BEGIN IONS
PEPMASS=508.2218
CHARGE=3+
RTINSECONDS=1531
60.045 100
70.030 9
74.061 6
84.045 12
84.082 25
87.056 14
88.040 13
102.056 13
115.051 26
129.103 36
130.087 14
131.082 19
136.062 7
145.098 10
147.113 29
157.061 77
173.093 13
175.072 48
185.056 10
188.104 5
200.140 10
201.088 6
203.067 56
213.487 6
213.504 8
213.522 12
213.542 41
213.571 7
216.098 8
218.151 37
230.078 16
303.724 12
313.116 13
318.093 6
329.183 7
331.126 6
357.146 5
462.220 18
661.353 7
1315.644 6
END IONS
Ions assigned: 147.113 [y1] | 74.061 [y1 2+] | 218.151 [y2] | 462.220 [y4] | 661.353 [y6] | 203.067 [b2] | 318.093 [b3] | 129.103 [y1-H2O] | 130.087 [y1-NH3] | 200.140 [y2-H2O] | 329.183 [y3-H2O] | 185.056 [b2-H2O] | 60.045 [a1] | 175.072 [a2] | 145.098 [int TA-CO] | 173.093 [int TA] | 188.104 [int NT-CO] | 201.088 [int AE] | 216.098 [int NT] | 230.078 [int DN] | 313.116 [int DNT-H2O] | 331.126 [int DNT] | 84.045 [imm E-H2O] | 84.082 [imm K-NH3] | 87.056 [imm N] | 88.040 [imm D] | 102.056 [imm E]
Candidate: SDDNTAEEAKDEAK
Estimated probability: 90%
Also possible: -
Chemical formula: C59H95N17O30; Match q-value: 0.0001; Source protein: Preprotein translocase, YajC subunit (yajC, A0A3F3HFG4); Protein's organism: Fructobacillus tropaeoli

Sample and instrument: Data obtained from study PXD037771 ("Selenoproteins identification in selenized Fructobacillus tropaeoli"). Taxon: Fructobacillus tropaeoli. Experimental condition: strain: CRL 2034; material: cell-free extract; medium: MRSf; time: 24 h growth; extract: size-exclusion chromatography selenium peak fraction, trypsin digest. The protease here was trypsin. The mass spectrometer used was Q Exactive HF, with HCD as the fragmentation method.